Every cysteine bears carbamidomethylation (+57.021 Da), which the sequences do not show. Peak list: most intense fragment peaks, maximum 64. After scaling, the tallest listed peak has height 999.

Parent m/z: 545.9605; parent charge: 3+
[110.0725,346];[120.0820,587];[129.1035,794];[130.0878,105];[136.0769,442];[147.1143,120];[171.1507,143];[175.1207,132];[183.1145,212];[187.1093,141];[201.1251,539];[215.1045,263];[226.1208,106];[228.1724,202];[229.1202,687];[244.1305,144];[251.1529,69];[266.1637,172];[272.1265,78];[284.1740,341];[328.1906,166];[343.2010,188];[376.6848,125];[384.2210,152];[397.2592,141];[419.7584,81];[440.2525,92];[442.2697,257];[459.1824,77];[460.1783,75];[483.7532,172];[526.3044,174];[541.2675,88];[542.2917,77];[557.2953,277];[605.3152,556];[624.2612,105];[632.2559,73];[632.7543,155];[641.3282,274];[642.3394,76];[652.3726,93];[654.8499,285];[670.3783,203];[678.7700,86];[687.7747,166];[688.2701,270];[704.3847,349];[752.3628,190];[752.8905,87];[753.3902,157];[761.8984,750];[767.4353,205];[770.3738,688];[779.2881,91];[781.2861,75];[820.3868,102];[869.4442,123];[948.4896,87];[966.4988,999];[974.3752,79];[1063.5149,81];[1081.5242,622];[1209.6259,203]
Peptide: IDVVKDPVEDELHK - firm
Mods: none | Chemical formula: C72H118N18O25 | Mass error: +5.0 ppm | Share of listed intensity explained: 76% | Bonds covered: 13 of 13 | Taxon: Homo sapiens | Measured neutral mass: 1634.860 Da | Residues whose order the peaks leave open: none
Peaks accounted for: 110.0725 [immonium H], 129.1035 [y1-H2O], 130.0878 [y1-NH3], 147.1143 [y1], 187.1093 [int. DV-CO], 201.1251 [a2], 215.1045 [int. DV], 228.1724 [int. VK], 229.1202 [b2], 244.1305 [int. KD], 251.1529 [int. LH], 266.1637 [y2-H2O], 284.1740 [y2], 328.1906 [b3], 343.2010 [int. VKD], 376.6848 [y6-H2O^2], 384.2210 [b7^2], 397.2592 [y3], 440.2525 [int. VKDP], 442.2697 [int. DVVK], 483.7532 [y8^2], 526.3044 [y4], 541.2675 [y9^2], 605.3152 [y10^2], 641.3282 [y5], 652.3726 [b6-H2O], 654.8499 [y11^2], 670.3783 [b6], 704.3847 [y12^2], 752.3628 [y6-H2O], 752.8905 [y13-H2O^2], 753.3902 [y13-NH3^2], 761.8984 [y13^2], 767.4353 [b7], 770.3738 [y6], 869.4442 [y7], 948.4896 [y8-H2O], 966.4988 [y8], 1063.5149 [y9-H2O], 1081.5242 [y9], 1209.6259 [y10]

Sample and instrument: This one is from Homo sapiens. Ions fragmented via HCD.